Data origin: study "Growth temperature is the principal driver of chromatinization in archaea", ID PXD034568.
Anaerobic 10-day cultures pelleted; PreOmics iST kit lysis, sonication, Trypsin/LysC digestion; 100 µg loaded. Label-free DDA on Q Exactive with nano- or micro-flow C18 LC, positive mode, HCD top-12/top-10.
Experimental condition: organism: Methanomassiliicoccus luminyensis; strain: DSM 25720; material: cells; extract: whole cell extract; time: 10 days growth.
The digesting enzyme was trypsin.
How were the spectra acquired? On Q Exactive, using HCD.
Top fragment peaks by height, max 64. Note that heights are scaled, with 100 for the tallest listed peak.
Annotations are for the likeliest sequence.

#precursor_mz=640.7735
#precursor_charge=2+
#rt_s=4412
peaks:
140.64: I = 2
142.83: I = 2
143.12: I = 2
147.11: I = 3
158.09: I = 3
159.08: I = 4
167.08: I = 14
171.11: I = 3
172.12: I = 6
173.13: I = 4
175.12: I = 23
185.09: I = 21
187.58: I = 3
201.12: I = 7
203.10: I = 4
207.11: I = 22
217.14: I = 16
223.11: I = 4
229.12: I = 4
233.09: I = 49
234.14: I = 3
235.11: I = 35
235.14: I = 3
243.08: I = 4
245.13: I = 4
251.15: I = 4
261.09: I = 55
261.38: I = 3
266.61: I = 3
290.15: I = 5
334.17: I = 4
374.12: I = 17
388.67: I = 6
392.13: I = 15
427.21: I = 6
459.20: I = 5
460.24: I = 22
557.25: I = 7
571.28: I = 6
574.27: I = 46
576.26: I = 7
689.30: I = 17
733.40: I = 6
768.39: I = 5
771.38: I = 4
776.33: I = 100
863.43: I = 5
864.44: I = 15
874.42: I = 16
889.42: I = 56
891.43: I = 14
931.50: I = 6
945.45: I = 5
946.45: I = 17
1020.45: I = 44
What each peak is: 175.12 y1, 290.15 y2, 427.21 y3, 574.27 y4, 689.30 y5, 776.33 y6, 388.67 y6++, 889.42 y7, 1020.45 y8, 261.09 b2, 392.13 b3, 158.09 y1-NH3, 557.25 y4-NH3, 243.08 b2-H2O, 374.12 b3-H2O, 233.09 a2, 173.13 int(IS-CO), 201.12 int(IS), 217.14 int(MI-CO), 245.13 int(MI)
Best candidate: EMMISDFHDR
Assignment confidence: 0.99
Molecular formula: C53H81N15O18S2; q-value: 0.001; Residues the ladder does not order: E1-M2